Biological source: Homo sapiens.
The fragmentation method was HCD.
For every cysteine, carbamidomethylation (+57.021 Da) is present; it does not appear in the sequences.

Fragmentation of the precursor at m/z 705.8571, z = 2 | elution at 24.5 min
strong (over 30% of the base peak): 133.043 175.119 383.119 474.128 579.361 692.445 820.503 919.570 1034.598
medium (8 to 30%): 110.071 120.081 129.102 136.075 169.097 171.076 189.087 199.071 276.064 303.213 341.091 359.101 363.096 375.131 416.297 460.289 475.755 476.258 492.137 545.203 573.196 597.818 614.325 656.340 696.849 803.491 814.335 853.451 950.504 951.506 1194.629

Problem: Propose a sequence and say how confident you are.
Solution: ESCDVQLYIKR
Chance of being right: 99%
Lower-ranked matches: none close

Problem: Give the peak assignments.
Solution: y6 820.50; y1 175.12; y4 579.36; y5 692.45; imm(C(cam)) 133.04; b4-18 474.13; y8 1034.60; y7 919.57; y3 416.30; internal CD 276.06; y2 303.21; b3-18 359.10; p-18(2+) 696.85; y9(2+) 597.82; y9 1194.63; b2-18 199.07; imm(Y) 136.08; internal SCD 363.10; b5-18 573.20; a2 189.09; y7(2+) 460.29; b4 492.14; b7-18 814.34; internal CDV 375.13

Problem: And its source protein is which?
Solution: B- and T-lymphocyte attenuator (BTLA, Q7Z6A9), residues 32 to 42.

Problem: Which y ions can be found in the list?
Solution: y1, y2, y3, y4, y5, y6, y7, y8 and y9.